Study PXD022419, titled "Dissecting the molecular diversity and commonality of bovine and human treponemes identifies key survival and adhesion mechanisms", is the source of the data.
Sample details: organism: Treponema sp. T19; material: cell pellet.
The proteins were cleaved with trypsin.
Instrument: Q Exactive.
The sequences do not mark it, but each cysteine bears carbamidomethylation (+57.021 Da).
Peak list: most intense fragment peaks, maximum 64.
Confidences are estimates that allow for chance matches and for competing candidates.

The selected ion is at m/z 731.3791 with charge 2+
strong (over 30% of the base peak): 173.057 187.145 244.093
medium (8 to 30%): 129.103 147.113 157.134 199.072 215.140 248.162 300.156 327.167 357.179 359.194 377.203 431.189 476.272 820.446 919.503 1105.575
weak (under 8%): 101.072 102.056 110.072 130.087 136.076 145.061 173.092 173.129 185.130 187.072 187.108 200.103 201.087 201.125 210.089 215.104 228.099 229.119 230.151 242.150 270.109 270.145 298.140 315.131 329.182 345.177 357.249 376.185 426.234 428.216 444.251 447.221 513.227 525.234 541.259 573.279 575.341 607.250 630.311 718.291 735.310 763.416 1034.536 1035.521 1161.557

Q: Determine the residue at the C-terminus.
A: Lysine, i.e. K.

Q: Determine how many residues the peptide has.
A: Peptide length = 15 residues.

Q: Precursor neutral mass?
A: Using (m/z − 1.00728) × 2, the mass is 1460.744 Da.

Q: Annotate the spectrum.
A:
244.093 b3
173.057 b2
820.446 y8
476.272 y4
1105.575 y11
248.162 y2
129.103 y1-H2O
359.194 y3-H2O
147.113 y1
300.156 IAD internal
377.203 y3
919.503 y9
157.134 AI-CO internal
357.179 b4
1034.536 y10
145.061 a2
185.130 AI internal
345.177 VGST internal
130.087 y1-NH3
763.416 y7
329.182 a4
201.125 TV internal
187.108 DV-CO internal
242.150 GAI internal
102.056 imm E
230.151 y2-H2O
525.234 b6-H2O
575.341 y5
187.072 AD internal
428.216 b5
173.129 TV-CO internal
229.119 VE internal
215.104 DV internal

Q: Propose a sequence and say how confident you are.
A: N[Deamidated]GAIADVGSTVVETK [98%]

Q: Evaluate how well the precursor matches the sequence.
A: The calculated value is m/z 731.3752, and the resulting error is +5.3 ppm.